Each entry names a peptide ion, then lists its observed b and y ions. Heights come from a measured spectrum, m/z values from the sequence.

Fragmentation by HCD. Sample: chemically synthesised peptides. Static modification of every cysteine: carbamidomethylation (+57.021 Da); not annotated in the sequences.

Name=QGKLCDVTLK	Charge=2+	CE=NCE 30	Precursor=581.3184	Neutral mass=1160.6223
|| mz || RelativeIntensity % || assignment ||
|| 147.113 || 100 || y1 ||
|| 186.087 || 8 || b2 ||
|| 260.197 || 55 || y2 ||
|| 314.182 || 3 || b3 ||
|| 361.245 || 43 || y3 ||
|| 427.266 || 13 || b4 ||
|| 451.724 || 4 || b8^2 ||
|| 460.313 || 53 || y4 ||
|| 488.778 || 50 || y8^2 ||
|| 508.266 || 8 || b9^2 ||
|| 517.289 || 28 || y9^2 ||
|| 575.340 || 26 || y5 ||
|| 587.297 || 3 || b5 ||
|| 702.324 || 10 || b6 ||
|| 735.371 || 87 || y6 ||
|| 801.392 || 3 || b7 ||
|| 848.455 || 83 || y7 ||
|| 902.440 || 11 || b8 ||
|| 976.550 || 21 || y8 ||
|| 1015.524 || 12 || b9 ||
|| 1033.571 || 13 || y9 ||

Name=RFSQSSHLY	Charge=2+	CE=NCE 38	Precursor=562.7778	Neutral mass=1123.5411
|| mz || RelativeIntensity % || assignment ||
|| 182.081 || 10 || y1 ||
|| 260.132 || 1 || y4^2 ||
|| 295.165 || 7 || y2 ||
|| 304.177 || 1 || b2 ||
|| 391.209 || 3 || b3 ||
|| 415.699 || 26 || b7^2 ||
|| 432.224 || 4 || y3 ||
|| 472.241 || 4 || b8^2 ||
|| 519.267 || 9 || b4 ||
|| 606.299 || 17 || b5 ||
|| 693.331 || 100 || b6 ||
|| 830.390 || 25 || b7 ||

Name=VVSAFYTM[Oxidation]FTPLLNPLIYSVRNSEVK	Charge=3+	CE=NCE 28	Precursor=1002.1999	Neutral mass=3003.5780
|| mz || RelativeIntensity % || assignment ||
|| 147.113 || 6 || y1 ||
|| 199.144 || 21 || b2 ||
|| 246.181 || 10 || y2 ||
|| 286.176 || 12 || b3 ||
|| 357.213 || 13 || b4 ||
|| 462.256 || 2 || y4 ||
|| 504.282 || 12 || b5 ||
|| 541.285 || 5 || y9^2 ||
|| 597.828 || 2 || y10^2 ||
|| 667.345 || 7 || b6 ||
|| 702.896 || 11 || y12^2 ||
|| 732.400 || 7 || y6 ||
|| 759.917 || 13 || y13^2 ||
|| 768.393 || 4 || b7 ||
|| 816.459 || 10 || y14^2 ||
|| 831.468 || 3 || y7 ||
|| 873.001 || 3 || y15^2 ||
|| 918.500 || 10 || y8 ||
|| 921.528 || 100 || y16^2 ||
|| 972.052 || 48 || y17^2 ||
|| 1045.586 || 39 || y18^2 ||
|| 1062.496 || 4 || b9 ||
|| 1081.564 || 25 || y9 ||
|| 1119.104 || 26 || y19^2 ||
|| 1163.544 || 3 || b10 ||
|| 1169.627 || 49 || y20^2 ||
|| 1194.648 || 11 || y10 ||
|| 1251.159 || 29 || y21^2 ||
|| 1307.732 || 4 || y11 ||
|| 1315.688 || 2 || b23^2 ||
|| 1324.693 || 12 || y22^2 ||
|| 1360.212 || 1 || y23^2 ||
|| 1403.728 || 9 || y24^2 ||
|| 1404.785 || 40 || y12 ||
|| 1518.828 || 17 || y13 ||
|| 1631.911 || 6 || y14 ||
|| 1842.048 || 13 || y16 ||